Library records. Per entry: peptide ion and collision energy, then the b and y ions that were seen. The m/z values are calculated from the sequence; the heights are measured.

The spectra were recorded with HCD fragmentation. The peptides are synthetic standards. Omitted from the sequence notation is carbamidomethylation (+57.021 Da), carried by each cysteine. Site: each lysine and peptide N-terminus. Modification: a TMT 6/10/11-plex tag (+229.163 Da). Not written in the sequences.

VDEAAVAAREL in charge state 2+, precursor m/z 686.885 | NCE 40
BEGIN PEAKS
132.102:3 <y1+>
261.145:3 <y2+>
329.239:21 <b1+>
417.246:6 <y3+>
444.266:51 <b2+>
488.283:6 <y4+>
556.817:15 <b9++>
559.320:7 <y5+>
573.308:29 <b3+>
621.338:4 <b10++>
644.345:41 <b4+>
658.388:7 <y6+>
715.382:100 <b5+>
729.425:10 <y7+>
800.462:27 <y8+>
814.451:46 <b6+>
885.488:21 <b7+>
929.505:43 <y9+>
956.525:8 <b8+>
1044.532:25 <y10+>
END PEAKS

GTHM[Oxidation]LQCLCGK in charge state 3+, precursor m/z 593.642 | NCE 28
BEGIN PEAKS
263.153:2 <b3++>
297.168:2 <y3++>
336.670:12 <b4++>
376.276:2 <y1+>
393.212:7 <b5++>
433.297:12 <y2+>
433.725:2 <y5++>
457.242:16 <b6++>
497.754:1 <y6++>
525.298:4 <b3+>
537.257:13 <b7++>
593.328:100 <y3+>
627.814:1 <y8++>
672.334:2 <b4+>
673.814:1 <b9++>
706.412:8 <y4+>
785.418:3 <b5+>
866.443:9 <y5+>
913.476:2 <b6+>
994.501:2 <y6+>
END PEAKS

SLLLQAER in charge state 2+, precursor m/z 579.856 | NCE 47
BEGIN PEAKS
175.119:100 <y1+>
304.162:7 <y2+>
317.202:47 <b1+>
375.199:8 <y3+>
430.286:57 <b2+>
503.257:5 <y4+>
543.370:66 <b3+>
616.341:5 <y5+>
656.454:21 <b4+>
729.425:4 <y6+>
784.513:7 <b5+>
842.509:3 <y7+>
855.550:1 <b6+>
END PEAKS

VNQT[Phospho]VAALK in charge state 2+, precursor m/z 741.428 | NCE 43
BEGIN PEAKS
329.239:71 <b1+>
376.276:100 <y1+>
443.282:50 <b2+>
489.360:37 <y2+>
560.397:38 <y3+>
571.340:28 <b3+>
730.502:22 <y5+>
1039.575:3 <y7+>
END PEAKS

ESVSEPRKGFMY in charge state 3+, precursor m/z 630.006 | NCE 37
BEGIN PEAKS
182.081:2 <y1+>
313.122:2 <y2+>
359.213:7 <b1+>
446.245:9 <b2+>
507.775:1 <b7++>
545.313:12 <b3+>
564.315:100 <y7++>
632.345:18 <b4+>
672.353:2 <y9++>
721.887:2 <y10++>
761.388:42 <b5+>
765.403:10 <y11++>
858.441:5 <b6+>
874.469:3 <y5+>
1014.542:2 <b7+>
1127.623:2 <y7+>
1343.698:1 <y9+>
END PEAKS

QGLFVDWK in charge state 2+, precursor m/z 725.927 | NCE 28
BEGIN PEAKS
358.229:27 <b1+>
376.276:14 <y1+>
415.250:8 <b2+>
528.334:18 <b3+>
562.355:100 <y2+>
675.403:12 <b4+>
677.382:12 <y3+>
774.471:10 <b5+>
776.450:9 <y4+>
889.498:46 <b6+>
923.519:7 <y5+>
1036.603:1 <y6+>
1093.624:9 <y7+>
END PEAKS

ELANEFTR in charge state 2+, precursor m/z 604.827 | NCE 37
BEGIN PEAKS
175.119:74 <y1+>
276.167:9 <y2+>
359.213:49 <b1+>
423.235:38 <y3+>
472.297:33 <b2+>
543.334:39 <b3+>
552.278:6 <y4+>
657.377:61 <b4+>
666.321:8 <y5+>
737.358:21 <y6+>
786.419:100 <b5+>
850.442:50 <y7+>
933.488:26 <b6+>
END PEAKS